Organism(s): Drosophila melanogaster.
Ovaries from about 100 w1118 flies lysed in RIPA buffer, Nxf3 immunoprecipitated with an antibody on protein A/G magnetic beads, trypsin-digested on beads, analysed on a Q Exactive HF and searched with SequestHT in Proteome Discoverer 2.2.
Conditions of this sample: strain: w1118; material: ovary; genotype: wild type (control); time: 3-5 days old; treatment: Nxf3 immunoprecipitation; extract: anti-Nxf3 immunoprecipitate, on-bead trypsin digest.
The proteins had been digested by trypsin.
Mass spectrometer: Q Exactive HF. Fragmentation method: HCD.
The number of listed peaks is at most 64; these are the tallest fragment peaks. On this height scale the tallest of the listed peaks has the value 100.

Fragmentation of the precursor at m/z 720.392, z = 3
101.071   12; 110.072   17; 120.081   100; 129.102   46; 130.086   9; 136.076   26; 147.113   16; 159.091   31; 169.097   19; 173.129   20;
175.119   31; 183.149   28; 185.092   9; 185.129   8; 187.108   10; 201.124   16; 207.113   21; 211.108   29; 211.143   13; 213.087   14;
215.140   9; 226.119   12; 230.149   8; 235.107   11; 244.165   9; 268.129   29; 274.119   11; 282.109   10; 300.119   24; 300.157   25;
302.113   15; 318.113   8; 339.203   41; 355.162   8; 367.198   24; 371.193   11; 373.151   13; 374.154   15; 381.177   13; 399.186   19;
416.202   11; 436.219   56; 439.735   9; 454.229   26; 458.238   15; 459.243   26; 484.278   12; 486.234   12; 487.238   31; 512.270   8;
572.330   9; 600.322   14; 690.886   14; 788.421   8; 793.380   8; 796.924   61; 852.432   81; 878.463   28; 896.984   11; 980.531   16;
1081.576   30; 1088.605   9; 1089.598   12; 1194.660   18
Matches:
1. LN(-nh3)GVSLPDSVLTKPTHNLDR (confidence 0.70)
Identified fragments: 110.072 imm H | 175.119 y(1) | 211.108 b(2) | 268.129 b(3) | 282.109 int PDS-H2O | 300.119 int PDS | 339.203 a(4) | 367.198 b(4) | 399.186 int PDSV | 436.219 b(5)-H2O | 454.229 b(5) | 512.270 int PDSVL | 690.886 y(12)++ | 796.924 y(14)++ | 852.432 y(7) | 896.984 y(16)++ | 980.531 y(8) | 1081.576 y(9) | 1194.660 y(10)